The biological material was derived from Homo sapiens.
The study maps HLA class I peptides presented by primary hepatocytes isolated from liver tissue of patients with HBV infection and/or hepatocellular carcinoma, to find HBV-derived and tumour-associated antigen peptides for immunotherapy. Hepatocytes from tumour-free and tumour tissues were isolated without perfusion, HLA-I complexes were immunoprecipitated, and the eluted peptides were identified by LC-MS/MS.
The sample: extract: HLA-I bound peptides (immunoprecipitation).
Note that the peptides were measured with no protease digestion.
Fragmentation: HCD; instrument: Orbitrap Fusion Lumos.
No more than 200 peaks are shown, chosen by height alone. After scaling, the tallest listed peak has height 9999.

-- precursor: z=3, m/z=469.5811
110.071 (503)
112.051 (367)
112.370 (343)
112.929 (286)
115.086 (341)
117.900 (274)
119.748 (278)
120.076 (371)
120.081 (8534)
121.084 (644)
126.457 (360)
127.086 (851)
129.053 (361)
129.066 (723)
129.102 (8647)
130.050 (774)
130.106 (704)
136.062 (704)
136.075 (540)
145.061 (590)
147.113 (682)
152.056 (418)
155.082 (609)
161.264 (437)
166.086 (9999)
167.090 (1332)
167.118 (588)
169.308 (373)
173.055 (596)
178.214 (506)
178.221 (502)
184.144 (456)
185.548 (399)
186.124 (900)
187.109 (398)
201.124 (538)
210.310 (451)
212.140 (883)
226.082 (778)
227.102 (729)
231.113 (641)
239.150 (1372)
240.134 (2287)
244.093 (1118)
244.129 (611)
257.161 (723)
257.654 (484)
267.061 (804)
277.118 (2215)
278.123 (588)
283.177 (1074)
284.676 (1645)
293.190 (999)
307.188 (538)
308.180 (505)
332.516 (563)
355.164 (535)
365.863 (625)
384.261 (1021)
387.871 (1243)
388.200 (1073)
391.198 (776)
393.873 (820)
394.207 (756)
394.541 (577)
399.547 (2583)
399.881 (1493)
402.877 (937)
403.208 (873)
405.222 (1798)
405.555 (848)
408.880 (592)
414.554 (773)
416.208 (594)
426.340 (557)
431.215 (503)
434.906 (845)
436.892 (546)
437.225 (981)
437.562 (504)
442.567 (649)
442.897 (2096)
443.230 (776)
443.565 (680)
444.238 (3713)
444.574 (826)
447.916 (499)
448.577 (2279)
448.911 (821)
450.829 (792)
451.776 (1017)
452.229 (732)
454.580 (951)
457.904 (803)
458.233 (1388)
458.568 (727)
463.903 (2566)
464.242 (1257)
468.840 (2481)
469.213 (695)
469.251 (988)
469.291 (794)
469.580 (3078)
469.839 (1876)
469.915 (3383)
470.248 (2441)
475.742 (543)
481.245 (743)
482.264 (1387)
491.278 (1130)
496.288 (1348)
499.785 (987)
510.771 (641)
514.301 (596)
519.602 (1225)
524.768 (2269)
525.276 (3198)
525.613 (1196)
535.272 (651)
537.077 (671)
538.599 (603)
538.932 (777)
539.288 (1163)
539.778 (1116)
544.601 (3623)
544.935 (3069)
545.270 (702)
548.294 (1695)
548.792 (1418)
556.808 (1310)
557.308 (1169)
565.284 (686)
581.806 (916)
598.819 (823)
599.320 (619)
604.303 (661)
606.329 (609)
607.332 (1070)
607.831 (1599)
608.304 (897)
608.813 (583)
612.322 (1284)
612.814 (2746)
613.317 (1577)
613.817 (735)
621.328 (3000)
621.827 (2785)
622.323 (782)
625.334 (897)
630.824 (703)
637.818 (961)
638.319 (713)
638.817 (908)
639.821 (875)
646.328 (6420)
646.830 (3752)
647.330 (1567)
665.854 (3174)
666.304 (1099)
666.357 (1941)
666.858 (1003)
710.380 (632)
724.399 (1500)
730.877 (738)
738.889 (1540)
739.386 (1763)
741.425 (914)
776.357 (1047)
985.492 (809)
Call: KQKEVQKENEF (prob. 0.99)
Modified residues: none
Chemical formula: C61H99N17O21
Calculated mass: 1405.7201 Da
Explained intensity: 31%
Species: Homo sapiens
Precursor neutral mass: 1405.721 Da
Order not fixed by the main ion series: K1-Q2, K3-E4, K7-E8
Ions assigned:
m/z 120.081: b2-H2O^2
m/z 166.086: y1
m/z 167.090: y1 13C
m/z 239.150: b2-H2O
m/z 240.134: b2-NH3
m/z 257.161: b2
m/z 257.654: b4^2
m/z 277.118: y2-H2O
m/z 278.123: y2-H2O 13C
m/z 307.188: b5^2
m/z 463.903: precursor-NH3^3
m/z 464.242: precursor-NH3^3 13C
m/z 469.580: precursor^3
m/z 469.915: precursor^3 13C
m/z 470.248: precursor^3 13C2
m/z 496.288: b4-H2O
m/z 499.785: b8^2
m/z 514.301: b4
m/z 548.294: b9-NH3^2
m/z 548.792: b9-NH3^2 13C
m/z 556.808: b9^2
m/z 557.308: b9^2 13C
m/z 612.322: b10-H2O^2
m/z 612.814: b10-NH3^2
m/z 613.317: b10-NH3^2 13C
m/z 613.817: b10-NH3^2 13C2
m/z 621.328: b10^2
m/z 621.827: b10^2 13C
m/z 666.304: y5
m/z 724.399: b6-NH3
m/z 741.425: b6
m/z 776.357: y6-H2O